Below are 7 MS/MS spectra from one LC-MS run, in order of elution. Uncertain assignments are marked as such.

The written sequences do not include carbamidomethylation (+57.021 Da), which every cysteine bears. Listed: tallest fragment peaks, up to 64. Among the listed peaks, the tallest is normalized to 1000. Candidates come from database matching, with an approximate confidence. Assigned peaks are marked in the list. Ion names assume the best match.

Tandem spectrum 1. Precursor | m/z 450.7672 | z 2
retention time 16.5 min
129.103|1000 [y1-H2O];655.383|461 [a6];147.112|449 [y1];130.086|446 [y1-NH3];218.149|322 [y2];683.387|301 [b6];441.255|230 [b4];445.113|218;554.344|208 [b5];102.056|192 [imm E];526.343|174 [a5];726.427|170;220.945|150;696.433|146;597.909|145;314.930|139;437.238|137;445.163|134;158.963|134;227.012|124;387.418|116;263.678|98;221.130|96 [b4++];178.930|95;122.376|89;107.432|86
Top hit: IRGNIEAK
Assignment confidence: 0.80

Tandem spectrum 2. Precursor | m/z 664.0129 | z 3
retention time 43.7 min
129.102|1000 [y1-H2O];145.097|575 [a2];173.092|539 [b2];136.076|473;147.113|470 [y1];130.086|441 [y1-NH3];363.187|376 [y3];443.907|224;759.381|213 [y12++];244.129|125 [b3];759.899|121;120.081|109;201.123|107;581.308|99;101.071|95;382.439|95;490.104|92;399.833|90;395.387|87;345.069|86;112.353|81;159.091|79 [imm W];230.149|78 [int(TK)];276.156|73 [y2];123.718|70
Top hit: TAATKVEEIRNEWVSEK
Assignment confidence: 0.90
Molecular formula: C86H140N24O30 | Mass error: +0.1 ppm | Share of listed intensity explained: 68%

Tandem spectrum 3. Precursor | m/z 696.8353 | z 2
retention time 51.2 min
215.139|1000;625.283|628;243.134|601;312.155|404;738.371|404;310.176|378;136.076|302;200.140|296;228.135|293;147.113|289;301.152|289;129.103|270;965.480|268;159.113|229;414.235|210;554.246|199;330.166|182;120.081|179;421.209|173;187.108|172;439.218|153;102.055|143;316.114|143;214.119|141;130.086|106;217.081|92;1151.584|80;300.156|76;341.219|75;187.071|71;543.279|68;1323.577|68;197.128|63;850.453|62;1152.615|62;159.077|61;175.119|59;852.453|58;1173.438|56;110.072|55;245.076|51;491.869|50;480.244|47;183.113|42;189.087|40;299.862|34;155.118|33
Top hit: no reliable match
Part of the spectrum fits: IESVNIIADEYK/2 at m/z 697.37, with y1 147.11, b2 243.13, y2 310.18, b3 330.17, y3 439.22, b5 543.28, y4 554.25, y5 625.28, y6 738.37

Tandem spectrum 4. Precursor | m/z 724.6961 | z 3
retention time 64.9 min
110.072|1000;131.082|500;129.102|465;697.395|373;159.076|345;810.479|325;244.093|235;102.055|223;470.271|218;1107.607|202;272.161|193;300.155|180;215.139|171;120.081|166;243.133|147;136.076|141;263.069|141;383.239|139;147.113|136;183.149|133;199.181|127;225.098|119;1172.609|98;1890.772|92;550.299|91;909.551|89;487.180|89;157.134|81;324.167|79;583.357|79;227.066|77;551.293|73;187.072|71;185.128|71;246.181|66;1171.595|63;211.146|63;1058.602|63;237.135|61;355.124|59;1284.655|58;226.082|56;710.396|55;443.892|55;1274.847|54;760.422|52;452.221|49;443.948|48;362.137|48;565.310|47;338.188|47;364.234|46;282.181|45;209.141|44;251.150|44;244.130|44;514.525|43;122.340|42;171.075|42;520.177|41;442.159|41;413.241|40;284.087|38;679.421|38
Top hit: no peptide assigned
Part of the spectrum fits: SALEDGANEIDM(ox)VINISHVK/3 at m/z 724.36, with y1 147.11, b2 159.08, y2 246.18, b3 272.16, y3 383.24, y4 470.27, y5 583.36, y6 697.40, y7 810.48, y8 909.55

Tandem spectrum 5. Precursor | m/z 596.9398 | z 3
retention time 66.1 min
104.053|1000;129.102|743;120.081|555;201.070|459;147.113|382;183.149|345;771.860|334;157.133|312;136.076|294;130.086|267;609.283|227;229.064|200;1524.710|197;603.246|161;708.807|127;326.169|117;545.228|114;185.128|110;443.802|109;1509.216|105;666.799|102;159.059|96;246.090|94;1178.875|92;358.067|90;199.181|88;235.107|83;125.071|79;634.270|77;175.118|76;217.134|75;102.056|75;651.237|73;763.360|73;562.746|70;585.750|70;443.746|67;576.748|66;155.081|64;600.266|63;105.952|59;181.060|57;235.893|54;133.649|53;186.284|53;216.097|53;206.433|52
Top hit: no confident match

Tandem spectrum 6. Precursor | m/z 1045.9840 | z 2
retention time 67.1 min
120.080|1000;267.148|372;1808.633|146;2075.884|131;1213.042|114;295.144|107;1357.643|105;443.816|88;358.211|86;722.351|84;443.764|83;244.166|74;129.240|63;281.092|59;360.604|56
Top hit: not identified

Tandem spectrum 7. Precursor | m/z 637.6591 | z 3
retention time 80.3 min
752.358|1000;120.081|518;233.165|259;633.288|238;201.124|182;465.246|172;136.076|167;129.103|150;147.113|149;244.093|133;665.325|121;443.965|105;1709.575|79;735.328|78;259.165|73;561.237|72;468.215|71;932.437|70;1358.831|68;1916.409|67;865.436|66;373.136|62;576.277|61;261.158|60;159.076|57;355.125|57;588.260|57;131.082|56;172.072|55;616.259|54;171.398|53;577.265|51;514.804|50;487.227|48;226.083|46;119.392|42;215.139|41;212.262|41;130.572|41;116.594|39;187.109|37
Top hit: no reliable match
Part of the spectrum fits: LFENEIADLISAENGFK/3 at m/z 637.32, with y1 147.11, b2 261.16, y4 465.25, b5 633.29, y6 665.33, y7 752.36, y8 865.44, b8 932.44

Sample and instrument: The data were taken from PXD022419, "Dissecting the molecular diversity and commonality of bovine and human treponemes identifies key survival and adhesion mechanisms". Recorded for this sample: material: cell pellet. Proteins were proteolysed with trypsin. The instrument in this experiment was Q Exactive.